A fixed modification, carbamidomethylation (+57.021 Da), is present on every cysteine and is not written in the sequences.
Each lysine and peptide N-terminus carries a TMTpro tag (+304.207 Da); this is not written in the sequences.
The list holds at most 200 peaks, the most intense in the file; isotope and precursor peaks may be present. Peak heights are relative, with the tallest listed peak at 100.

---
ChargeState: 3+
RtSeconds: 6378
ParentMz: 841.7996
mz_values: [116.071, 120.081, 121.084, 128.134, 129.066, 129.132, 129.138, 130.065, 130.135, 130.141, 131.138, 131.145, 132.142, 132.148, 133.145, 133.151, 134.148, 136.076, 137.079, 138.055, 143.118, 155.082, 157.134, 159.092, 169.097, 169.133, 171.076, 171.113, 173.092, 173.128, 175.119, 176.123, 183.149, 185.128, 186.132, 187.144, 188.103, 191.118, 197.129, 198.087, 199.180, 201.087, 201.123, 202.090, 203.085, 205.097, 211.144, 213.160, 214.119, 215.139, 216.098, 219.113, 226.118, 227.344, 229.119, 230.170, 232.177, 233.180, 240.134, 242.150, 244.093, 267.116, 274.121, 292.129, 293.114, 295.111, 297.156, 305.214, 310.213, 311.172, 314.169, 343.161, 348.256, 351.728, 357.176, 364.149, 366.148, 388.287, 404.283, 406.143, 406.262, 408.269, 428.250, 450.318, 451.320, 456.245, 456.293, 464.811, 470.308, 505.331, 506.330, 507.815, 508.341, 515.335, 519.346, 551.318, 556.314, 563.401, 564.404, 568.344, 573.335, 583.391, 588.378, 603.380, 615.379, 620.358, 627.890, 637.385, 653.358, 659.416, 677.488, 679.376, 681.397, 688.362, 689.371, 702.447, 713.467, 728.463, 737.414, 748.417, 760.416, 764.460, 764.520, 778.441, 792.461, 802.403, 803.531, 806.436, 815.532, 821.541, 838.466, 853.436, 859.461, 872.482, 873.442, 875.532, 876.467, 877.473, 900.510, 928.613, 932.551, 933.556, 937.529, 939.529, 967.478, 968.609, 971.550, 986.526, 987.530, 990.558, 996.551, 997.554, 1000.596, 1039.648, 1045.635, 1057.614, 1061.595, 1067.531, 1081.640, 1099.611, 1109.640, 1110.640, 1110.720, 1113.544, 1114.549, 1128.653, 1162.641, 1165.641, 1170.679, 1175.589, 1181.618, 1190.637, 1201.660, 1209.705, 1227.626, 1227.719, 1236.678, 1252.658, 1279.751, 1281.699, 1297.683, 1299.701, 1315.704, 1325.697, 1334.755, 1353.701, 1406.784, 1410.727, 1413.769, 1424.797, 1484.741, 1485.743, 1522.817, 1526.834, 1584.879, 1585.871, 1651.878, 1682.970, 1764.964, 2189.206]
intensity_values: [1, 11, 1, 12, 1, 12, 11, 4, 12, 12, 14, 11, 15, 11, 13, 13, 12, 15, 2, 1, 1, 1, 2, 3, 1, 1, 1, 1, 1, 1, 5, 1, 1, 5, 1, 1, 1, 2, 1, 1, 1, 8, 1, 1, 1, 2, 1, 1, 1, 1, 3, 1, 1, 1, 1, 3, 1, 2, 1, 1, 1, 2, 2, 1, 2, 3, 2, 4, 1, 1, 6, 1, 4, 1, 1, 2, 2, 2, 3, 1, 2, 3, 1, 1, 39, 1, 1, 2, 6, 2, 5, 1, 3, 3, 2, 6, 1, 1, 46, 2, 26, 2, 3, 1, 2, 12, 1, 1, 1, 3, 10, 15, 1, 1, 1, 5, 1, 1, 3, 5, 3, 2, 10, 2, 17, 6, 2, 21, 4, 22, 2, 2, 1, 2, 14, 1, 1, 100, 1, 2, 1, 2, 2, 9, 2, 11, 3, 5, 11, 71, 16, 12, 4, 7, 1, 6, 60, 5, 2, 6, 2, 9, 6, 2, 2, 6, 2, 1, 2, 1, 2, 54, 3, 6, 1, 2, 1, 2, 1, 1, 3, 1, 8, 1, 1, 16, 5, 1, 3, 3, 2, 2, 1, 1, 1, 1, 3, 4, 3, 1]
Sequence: TVDWALAEYMAFGSLLK
Match confidence: very high, 99%
Formula: C106[13C]14H185N21[15N]4O31S
Error: +1.2 ppm
Explained intensity: 65%
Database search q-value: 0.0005
Order taken from the database: none
Marked peaks: 451.320: y1 +K, 564.404: y2 +L, 677.488: y3 +L, 764.520: y4 +S, 821.541: y5 +G, 968.609: y6 +F, 1039.648: y7 +A, 1170.679: y8 +M, 406.262: b1 +T, 505.331: b2 +V, 620.358: b3 +D, 806.436: b4 +W, 877.473: b5 +A, 990.558: b6 +L, 1061.595: b7 +A, 1190.637: b8 +E, 1353.701: b9 +Y, 1484.741: b10 +M, 803.531: y5-H2O, 859.461: b5-H2O, 778.441: a4, 1162.641: a8, 1325.697: a9, 157.134: internal AL-CO, 173.092: internal AE-CO, 173.128: internal SL-CO, 185.128: internal AL, 191.118: internal AF-CO, 201.087: internal AE, 201.123: internal SL, 203.085: internal MA, 205.097: internal FG, 219.113: internal AF, 267.116: internal YM-CO, 274.121: internal FGS-H2O, 292.129: internal FGS, 293.114: internal EY, 295.111: internal YM, 314.169: internal LAE, 364.149: internal AEY, 366.148: internal YMA, 120.081: Imm-F, 136.076: Imm-Y, 159.092: Imm-W, 305.214: intact tag, 128.134: tag reporter, 129.132: tag reporter, 129.138: tag reporter, 130.135: tag reporter, 130.141: tag reporter, 131.138: tag reporter, 131.145: tag reporter, 132.142: tag reporter, 132.148: tag reporter, 133.145: tag reporter, 133.151: tag reporter, 134.148: tag reporter, 121.084: Imm-F 13C, 137.079: Imm-Y 13C, 186.132: internal AL 13C, 202.090: internal AE 13C, 1485.743: b10 13C

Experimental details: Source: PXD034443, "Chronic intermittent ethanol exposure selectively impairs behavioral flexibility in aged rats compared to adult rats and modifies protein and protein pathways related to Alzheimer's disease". The specimen is from Rattus norvegicus. Sample conditions: material: hippocampus; time: aged (70 weeks old at start); tmt mix: ethanol gavage and water gavage rats; fraction: 5. Digestion enzyme: trypsin. Data were collected on Q Exactive HF.